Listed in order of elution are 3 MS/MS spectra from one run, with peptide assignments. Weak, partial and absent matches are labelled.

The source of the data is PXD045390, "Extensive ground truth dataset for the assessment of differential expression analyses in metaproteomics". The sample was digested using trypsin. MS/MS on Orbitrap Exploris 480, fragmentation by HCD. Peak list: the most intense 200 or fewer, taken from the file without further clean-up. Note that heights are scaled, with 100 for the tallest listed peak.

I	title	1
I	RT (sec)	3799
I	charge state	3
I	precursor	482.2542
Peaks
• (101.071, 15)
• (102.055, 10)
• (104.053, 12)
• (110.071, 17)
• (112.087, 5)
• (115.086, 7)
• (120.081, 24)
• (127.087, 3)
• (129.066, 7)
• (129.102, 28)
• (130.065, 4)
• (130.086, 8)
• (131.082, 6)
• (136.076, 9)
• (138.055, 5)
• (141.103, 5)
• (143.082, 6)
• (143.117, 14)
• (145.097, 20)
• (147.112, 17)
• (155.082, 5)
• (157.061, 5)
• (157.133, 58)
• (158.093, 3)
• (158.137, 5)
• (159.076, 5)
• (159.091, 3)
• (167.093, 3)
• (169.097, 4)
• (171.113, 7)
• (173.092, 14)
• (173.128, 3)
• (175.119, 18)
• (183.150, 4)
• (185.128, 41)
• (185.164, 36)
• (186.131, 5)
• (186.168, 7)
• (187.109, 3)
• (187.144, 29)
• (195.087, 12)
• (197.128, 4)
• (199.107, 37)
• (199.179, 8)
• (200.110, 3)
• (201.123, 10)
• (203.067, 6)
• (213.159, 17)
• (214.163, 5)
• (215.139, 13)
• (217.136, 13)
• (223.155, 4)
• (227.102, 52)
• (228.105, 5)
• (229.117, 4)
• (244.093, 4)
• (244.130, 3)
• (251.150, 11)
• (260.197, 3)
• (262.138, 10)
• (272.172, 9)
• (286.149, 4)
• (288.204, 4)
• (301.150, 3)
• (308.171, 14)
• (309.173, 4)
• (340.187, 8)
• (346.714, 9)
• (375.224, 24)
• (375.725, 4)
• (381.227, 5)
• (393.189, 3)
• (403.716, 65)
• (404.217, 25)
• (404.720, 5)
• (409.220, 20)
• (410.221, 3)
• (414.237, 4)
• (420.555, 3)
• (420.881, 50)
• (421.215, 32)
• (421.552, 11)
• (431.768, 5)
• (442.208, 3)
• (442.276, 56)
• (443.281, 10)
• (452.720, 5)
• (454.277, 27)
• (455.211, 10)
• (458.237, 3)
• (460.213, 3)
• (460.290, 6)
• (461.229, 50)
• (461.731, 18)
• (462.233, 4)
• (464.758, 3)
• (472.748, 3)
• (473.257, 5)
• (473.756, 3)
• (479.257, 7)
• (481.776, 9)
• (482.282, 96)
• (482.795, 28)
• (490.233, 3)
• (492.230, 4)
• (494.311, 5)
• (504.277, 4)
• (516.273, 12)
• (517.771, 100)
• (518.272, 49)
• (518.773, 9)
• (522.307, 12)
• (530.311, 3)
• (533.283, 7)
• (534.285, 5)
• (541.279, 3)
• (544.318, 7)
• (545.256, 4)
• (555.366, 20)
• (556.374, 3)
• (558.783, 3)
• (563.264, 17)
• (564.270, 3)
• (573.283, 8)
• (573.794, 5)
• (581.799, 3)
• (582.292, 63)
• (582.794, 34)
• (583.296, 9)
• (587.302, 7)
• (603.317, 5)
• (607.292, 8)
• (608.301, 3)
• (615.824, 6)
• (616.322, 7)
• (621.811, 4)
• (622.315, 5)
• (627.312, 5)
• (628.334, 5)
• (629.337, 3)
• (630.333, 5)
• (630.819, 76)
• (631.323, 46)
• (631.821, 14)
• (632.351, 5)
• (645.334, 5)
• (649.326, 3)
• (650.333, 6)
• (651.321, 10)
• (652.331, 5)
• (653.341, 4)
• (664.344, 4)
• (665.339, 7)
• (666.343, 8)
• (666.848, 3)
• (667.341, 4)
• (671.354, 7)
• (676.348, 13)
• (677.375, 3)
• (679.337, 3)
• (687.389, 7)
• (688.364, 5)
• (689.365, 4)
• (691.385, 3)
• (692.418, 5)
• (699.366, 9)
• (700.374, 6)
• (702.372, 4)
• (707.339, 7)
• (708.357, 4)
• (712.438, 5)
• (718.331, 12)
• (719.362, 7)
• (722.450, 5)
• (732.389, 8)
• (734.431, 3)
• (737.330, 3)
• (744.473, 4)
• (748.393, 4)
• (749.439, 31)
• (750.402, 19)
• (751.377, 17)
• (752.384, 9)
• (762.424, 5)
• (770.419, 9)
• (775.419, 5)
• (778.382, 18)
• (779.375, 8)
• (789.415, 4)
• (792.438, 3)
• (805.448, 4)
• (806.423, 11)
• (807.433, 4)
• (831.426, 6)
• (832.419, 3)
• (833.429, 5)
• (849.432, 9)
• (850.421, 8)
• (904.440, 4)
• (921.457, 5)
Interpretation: LAPELN[Deamidated]SFSGRPR
Confidence in the match: confident
Runners-up: none found
Peaks accounted for: E immonium at 102.055 | R-NH3 immonium at 112.087 | F immonium at 120.081 | a2 at 157.133 | y1-NH3 at 158.093 | a2 iso1 at 158.137 | y1 at 175.119 | b2 at 185.128 | b2 iso1 at 186.131 | y2 at 272.172 | int(PEL) at 340.187 | y7++ at 403.716 | y7++ iso1 at 404.217 | y7++ iso2 at 404.720 | y11+++ at 420.881 | y11+++ iso1 at 421.215 | y11+++ iso2 at 421.552 | y8-NH3++ at 452.720 | int(PELN[Deamidated]) at 455.211 | y8++ at 461.229 | y8++ iso1 at 461.731 | y8++ iso2 at 462.233 | y9++ at 517.771 | y9++ iso1 at 518.272 | y9++ iso2 at 518.773 | y10-H2O++ at 573.283 | y10++ at 582.292 | y10++ iso1 at 582.794 | y10++ iso2 at 583.296 | b11++ at 587.302 | y11-H2O++ at 621.811 | y11-H2O++ iso1 at 622.315 | b12-NH3++ at 627.312 | y11++ at 630.819 | y11++ iso1 at 631.323 | y11++ iso2 at 631.821 | y12++ at 666.343 | y12++ iso1 at 666.848 | y6-NH3 at 702.372 | b7-H2O at 708.357 | y7 at 806.423 | y7 iso1 at 807.433 | y8 at 921.457

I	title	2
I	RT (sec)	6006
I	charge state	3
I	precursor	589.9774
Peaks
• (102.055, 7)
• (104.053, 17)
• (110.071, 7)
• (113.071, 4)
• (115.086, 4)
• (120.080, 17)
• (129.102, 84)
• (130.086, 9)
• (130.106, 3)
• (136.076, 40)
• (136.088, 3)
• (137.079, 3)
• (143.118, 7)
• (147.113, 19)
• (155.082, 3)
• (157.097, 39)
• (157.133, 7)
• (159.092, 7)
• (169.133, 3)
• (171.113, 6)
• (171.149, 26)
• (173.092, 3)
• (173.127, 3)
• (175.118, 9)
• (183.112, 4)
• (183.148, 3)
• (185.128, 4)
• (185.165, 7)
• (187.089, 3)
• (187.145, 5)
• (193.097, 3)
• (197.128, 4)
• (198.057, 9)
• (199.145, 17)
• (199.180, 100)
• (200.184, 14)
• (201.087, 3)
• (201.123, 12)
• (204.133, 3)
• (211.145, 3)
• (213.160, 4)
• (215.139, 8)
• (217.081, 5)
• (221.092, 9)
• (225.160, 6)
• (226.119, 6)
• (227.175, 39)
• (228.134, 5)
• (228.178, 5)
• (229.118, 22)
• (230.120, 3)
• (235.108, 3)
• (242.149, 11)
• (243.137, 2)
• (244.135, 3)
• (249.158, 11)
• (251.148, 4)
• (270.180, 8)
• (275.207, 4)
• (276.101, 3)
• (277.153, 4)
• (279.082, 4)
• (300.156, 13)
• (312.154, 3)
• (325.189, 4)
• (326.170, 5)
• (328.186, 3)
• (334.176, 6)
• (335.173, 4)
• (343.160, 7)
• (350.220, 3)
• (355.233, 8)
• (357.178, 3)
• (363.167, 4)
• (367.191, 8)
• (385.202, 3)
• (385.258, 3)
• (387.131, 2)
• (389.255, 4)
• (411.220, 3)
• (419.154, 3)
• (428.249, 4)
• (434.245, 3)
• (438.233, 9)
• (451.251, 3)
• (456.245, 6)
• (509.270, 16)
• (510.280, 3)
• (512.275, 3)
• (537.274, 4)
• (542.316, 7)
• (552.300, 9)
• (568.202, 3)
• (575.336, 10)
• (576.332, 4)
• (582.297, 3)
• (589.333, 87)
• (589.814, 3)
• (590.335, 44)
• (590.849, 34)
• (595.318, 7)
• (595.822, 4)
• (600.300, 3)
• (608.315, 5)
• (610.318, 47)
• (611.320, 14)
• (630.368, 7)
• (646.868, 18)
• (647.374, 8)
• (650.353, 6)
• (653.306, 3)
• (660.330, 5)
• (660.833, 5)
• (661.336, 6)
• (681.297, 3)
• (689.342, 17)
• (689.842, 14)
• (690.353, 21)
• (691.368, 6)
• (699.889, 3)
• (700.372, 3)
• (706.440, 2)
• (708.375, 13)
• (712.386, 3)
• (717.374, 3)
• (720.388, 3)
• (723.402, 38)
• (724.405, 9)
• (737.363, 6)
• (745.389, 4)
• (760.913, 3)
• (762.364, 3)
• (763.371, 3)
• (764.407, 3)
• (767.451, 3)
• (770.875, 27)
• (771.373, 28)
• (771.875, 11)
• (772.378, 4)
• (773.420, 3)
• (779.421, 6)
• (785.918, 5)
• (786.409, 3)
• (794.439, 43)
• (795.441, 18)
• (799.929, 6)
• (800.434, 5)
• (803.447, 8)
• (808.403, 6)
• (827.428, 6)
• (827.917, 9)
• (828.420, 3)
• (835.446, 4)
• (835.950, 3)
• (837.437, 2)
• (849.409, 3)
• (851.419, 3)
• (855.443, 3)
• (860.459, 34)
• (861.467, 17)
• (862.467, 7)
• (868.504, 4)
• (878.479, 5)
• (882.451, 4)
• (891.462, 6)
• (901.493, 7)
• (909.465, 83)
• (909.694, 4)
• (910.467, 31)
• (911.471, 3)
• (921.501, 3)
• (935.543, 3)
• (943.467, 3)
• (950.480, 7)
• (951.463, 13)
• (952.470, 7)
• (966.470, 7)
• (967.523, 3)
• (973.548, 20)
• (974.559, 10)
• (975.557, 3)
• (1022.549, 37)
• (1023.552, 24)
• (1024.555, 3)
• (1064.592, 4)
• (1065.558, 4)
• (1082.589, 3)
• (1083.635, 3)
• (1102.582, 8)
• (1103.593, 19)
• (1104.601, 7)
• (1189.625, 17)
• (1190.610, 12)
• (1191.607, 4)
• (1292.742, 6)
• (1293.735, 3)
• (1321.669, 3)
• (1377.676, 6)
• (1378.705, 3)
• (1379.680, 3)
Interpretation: ILYGMSELGIDWNKK via the M+1 peak
Confidence in the match: confident
Runners-up: none found
Peaks accounted for: E immonium at 102.055 | M immonium at 104.053 | y1-H2O at 129.102 | y1-NH3 at 130.086 | y1-H2O iso1 at 130.106 | Y immonium at 136.076 | Y immonium iso1 at 137.079 | y1 at 147.113 | W immonium at 159.092 | a2 at 199.180 | a2 iso1 at 200.184 | b2 at 227.175 | b2 iso1 at 228.178 | y2 at 275.207 | int(GMS) at 276.101 | int(ELG) at 300.156 | int(LYG) at 334.176 | y3 at 389.255 | y4 at 575.336 | y10++ at 595.318 | y10++ iso1 at 595.822 | y12++ at 689.342 | y12++ iso1 at 689.842 | y5 at 690.353 | y13-NH3++ at 762.364 | y13++ at 770.875 | y13++ iso1 at 771.373 | y13++ iso2 at 771.875 | y13++ iso3 at 772.378 | y6-NH3 at 786.409 | y6 at 803.447 | y14++ at 827.428 | y7 at 860.459 | y7 iso1 at 861.467 | y7 iso2 at 862.467 | y8 at 973.548 | y8 iso1 at 974.559 | y8 iso2 at 975.557 | y9 at 1102.582 | y9 iso1 at 1103.593 | y9 iso2 at 1104.601 | y10 at 1189.625 | y12 at 1377.676

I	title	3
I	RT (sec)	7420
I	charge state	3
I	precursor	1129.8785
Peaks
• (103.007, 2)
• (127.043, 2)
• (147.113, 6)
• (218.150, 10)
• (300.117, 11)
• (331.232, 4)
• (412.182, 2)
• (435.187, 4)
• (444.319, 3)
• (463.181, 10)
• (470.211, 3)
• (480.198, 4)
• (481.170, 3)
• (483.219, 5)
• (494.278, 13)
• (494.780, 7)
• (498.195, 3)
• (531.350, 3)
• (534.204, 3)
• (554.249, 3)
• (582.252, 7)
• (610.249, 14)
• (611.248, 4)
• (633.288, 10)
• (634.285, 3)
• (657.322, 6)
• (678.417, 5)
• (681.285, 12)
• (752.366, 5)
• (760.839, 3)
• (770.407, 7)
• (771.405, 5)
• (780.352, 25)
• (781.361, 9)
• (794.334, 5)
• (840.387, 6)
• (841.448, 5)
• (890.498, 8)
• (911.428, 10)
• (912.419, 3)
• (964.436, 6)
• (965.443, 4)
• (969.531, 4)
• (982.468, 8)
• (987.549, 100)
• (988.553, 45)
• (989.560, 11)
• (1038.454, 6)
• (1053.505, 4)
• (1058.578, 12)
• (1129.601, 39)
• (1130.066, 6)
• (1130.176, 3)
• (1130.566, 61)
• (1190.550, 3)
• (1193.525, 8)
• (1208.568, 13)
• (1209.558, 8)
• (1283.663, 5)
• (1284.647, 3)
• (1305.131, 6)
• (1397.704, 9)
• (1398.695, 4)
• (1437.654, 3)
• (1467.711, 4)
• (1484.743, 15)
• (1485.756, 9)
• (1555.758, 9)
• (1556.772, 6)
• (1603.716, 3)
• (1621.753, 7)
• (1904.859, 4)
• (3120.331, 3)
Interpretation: AVPSDYFPSPFPNAEAAAASNN[Ammonia-loss]GAAPPDFSLIAK
Confidence in the match: possible
Runners-up: AVPSDYFPSPFPNAEAAAASN[Ammonia-loss]NGAAPPDFSLIAK, unlikely
The peaks do not settle the modification site.
Peaks accounted for, assuming the first: y1 at 147.113 | y2 at 218.150 | int(PSD) at 300.117 | y3 at 331.232 | int(PNAE) at 412.182 | y4 at 444.319 | int(PSDY) at 463.181 | int(PNAEA) at 483.219 | y9++ at 494.278 | y9++ iso1 at 494.780 | y5 at 531.350 | int(PSDYF) at 610.249 | int(PSDYF) iso1 at 611.248 | b6 at 633.288 | int(PPDFSL) at 657.322 | y6 at 678.417 | b7 at 780.352 | b7 iso1 at 781.361 | y8 at 890.498 | b9 at 964.436 | b9 iso1 at 965.443 | y9-H2O at 969.531 | y9 at 987.549 | y9 iso1 at 988.553 | y9 iso2 at 989.560 | y10 at 1058.578 | b11-H2O at 1190.550 | b11 at 1208.568 | y13 at 1283.663 | y14 at 1397.704 | y15-NH3 at 1467.711 | y15 at 1484.743 | y15 iso1 at 1485.756 | y16 at 1555.758 | y16 iso1 at 1556.772